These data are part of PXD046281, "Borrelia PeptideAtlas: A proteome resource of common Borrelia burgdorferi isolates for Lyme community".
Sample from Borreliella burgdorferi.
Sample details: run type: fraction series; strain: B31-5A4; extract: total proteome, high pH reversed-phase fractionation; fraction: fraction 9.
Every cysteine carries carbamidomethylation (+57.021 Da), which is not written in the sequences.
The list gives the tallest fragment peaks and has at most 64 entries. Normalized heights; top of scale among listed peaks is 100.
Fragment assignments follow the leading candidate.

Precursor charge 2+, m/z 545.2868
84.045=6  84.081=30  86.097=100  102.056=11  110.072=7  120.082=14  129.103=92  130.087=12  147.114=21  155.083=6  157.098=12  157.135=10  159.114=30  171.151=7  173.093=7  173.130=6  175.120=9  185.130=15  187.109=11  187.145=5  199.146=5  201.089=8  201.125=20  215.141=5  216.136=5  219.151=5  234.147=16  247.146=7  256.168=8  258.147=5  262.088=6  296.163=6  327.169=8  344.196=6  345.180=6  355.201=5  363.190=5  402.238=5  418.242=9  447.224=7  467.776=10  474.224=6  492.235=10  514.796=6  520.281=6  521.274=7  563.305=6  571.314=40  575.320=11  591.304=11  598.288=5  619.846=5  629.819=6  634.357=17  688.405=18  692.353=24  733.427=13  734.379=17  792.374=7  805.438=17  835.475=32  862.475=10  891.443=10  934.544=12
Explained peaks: nothing assigned
Proposed peptide: no peptide assigned
Precursor neutral mass: 1088.559 Da